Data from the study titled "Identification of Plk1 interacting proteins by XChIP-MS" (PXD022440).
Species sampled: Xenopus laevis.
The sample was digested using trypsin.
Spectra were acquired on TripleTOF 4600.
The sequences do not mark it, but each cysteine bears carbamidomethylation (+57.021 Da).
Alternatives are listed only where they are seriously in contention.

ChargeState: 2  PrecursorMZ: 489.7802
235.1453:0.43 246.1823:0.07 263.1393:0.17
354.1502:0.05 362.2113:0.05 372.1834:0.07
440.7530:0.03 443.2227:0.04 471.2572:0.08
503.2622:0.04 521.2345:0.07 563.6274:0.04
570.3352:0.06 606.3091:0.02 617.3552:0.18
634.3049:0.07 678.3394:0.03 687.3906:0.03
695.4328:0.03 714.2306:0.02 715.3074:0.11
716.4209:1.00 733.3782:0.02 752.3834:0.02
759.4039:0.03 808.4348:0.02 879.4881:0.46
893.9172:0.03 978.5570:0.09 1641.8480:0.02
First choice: VYVEELVK
How sure: 95%
Close rivals: n/a
Modified residues: none | Formula: C46H75N9O14 | Calculated monoisotopic mass: 977.5433 Da | Mass error: +2.6 ppm | Intensity explained: 73% | Order taken from the database: E4-L6, V7-K8
Interpreted peaks:
716.4209 y6
879.4881 y7
235.1453 a2
617.3552 y5
263.1393 b2
978.5570 precursor
246.1823 y2
362.2113 b3
733.3782 b6